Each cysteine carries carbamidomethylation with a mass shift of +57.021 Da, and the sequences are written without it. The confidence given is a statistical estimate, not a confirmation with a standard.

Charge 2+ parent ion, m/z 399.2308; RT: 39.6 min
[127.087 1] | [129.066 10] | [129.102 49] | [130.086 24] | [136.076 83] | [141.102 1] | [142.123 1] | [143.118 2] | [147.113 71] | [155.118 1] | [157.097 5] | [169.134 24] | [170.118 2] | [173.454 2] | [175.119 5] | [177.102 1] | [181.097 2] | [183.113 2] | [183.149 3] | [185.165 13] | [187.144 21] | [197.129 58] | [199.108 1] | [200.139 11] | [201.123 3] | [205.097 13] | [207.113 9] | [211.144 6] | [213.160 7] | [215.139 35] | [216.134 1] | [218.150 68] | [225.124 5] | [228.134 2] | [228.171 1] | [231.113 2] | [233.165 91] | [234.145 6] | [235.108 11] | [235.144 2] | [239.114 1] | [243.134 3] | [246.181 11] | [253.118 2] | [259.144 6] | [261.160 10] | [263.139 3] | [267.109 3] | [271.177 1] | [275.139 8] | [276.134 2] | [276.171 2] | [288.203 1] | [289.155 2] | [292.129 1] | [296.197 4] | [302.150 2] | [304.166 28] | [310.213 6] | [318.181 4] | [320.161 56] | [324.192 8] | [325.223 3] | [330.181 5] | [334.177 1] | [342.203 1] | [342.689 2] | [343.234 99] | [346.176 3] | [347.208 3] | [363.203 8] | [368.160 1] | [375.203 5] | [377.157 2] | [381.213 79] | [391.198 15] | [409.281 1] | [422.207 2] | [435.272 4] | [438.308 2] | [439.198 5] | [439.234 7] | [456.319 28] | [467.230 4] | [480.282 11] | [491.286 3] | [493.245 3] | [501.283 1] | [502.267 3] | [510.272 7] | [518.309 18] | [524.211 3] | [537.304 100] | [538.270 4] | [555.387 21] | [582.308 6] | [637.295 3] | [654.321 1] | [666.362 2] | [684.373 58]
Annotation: 147.11 [y1 +K], 218.15 [y2 +A], 381.21 [y3 +Y], 480.28 [y4 +V], 537.30 [y5 +G], 684.37 [y6 +F], 342.69 [y6^2], 261.16 [b2 +LF], 318.18 [b3 +G], 129.10 [y1-18], 130.09 [y1-17], 200.14 [y2-18], 201.12 [y2-17], 363.20 [y3-18], 334.18 [y6-17^2], 233.17 [a2], 157.10 [GV internal], 177.10 [FG-28 internal], 205.10 [FG internal], 207.11 [YA-28 internal], 235.11 [YA internal], 235.14 [VY-28 internal], 263.14 [VY internal], 304.17 [FGV internal], 320.16 [GVY internal], 391.20 [GVYA internal], 467.23 [FGVY internal], 136.08 [immonium Y]
Possible peptides:
1. LFGVYAK [high, 99%]
Modified residues: none; Chemical formula: C40H60N8O9; Theoretical neutral mass: 796.4483 Da; Explained intensity: 61%; Backbone bonds with an ion: 6 of 6
Further peaks fit a co-eluting peptide: EIVLPVK, charge 2, m/z 399.26; its peaks: 243.13 [b2], 246.18 [y2], 342.20 [b3], 343.23 [y3], 456.32 [y4], 555.39 [y5]

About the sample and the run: The study's record names Sulfurospirillum multivorans and Sulfurospirillum cavolei NBRC 109482. Proteolytic enzyme: trypsin. For these measurements the instrument was Orbitrap Fusion and fragmentation was done by HCD.